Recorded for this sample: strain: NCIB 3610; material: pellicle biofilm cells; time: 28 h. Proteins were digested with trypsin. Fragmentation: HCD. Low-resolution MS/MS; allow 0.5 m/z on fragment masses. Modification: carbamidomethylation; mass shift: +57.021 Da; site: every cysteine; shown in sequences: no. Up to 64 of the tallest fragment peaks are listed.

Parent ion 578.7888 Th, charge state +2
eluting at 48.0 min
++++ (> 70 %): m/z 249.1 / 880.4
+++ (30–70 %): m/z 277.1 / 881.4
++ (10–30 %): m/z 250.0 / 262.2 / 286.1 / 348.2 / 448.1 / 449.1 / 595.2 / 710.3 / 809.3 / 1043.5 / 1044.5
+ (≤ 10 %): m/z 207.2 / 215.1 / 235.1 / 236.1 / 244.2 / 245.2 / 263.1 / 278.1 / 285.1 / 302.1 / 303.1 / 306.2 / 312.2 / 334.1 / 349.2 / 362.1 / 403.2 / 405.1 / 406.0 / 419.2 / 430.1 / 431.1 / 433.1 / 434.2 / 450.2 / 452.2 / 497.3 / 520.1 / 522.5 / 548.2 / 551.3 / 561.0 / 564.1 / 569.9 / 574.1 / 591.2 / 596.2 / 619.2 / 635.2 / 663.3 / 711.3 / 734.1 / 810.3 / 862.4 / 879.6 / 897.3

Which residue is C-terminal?
The residue is lysine (K).

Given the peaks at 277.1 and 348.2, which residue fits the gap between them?
With a residue mass of 71.0, alanine (A) matches the gap of 71.1.

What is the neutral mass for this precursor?
1155.563 Da; that is (m/z − 1.00728) times 2.

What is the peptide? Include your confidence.
LYAVDFWDK (almost certain)

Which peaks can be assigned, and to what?
249.1 is a2; 262.2 is y2; 277.1 is b2; 348.2 is b3; 405.1 is y6 2+; 431.1 is y3-NH3; 448.1 is y3; 595.2 is y4; 596.2 is y4 iso1; 710.3 is y5; 711.3 is y5 iso1; 809.3 is y6; 810.3 is y6 iso1; 880.4 is y7; 881.4 is y7 iso1; 1043.5 is y8; 1044.5 is y8 iso1

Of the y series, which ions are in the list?
y2, y3, y4, y5, y6, y7 and y8.

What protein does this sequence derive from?
Lipase EstA (estA, P37957), residues 67 to 75.

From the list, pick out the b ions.
b2 and b3.

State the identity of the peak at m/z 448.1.
m/z: 448.1 | Ion: y3 | Description: the last 3 residues (WDK), charge 1+